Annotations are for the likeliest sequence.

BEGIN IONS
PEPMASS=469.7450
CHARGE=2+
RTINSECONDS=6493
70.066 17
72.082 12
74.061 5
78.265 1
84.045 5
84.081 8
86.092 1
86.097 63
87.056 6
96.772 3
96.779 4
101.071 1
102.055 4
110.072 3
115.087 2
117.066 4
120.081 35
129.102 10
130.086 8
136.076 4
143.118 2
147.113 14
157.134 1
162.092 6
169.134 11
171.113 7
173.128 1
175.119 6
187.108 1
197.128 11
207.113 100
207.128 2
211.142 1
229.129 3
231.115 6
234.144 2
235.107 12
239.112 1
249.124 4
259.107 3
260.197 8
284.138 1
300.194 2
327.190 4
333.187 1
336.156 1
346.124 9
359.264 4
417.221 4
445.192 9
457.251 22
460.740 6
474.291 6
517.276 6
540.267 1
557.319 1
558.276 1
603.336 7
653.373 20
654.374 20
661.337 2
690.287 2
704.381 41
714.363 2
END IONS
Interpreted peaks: 147.113 is y1, 260.197 is y2, 359.264 is y3, 474.291 is y4, 603.336 is y5, 704.381 is y6, 235.107 is b2, 336.156 is b3, 129.102 is y1-H2O, 130.086 is y1-NH3, 417.221 is y7-H2O++, 207.113 is a2, 460.740 is prec-H2O++, 231.115 is internal FT-H2O, 249.124 is internal FT, 346.124 is internal TED, 445.192 is internal TEDV, 72.082 is Imm-V, 74.061 is Imm-T, 84.045 is Imm-E-H2O, 84.081 is Imm-K-NH3, 86.097 is Imm-L/I, 102.055 is Imm-E, 120.081 is Imm-F
Best hit: SFTEDVLK - very strong
Mods: none
Molecular formula: C42H67N9O15
Calculated mass: 937.4757 Da
Mass error: -0.2 ppm
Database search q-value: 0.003
Observed mass: 937.475 Da

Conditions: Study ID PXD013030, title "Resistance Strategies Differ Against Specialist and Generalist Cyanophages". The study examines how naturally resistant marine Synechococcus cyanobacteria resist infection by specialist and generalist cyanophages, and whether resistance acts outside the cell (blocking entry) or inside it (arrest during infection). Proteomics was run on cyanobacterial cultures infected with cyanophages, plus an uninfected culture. The sample: organism: Synechococcus; treatment: cyanophage infection. The protease used was trypsin. Fragmentation was carried out by HCD, with Q Exactive as the instrument.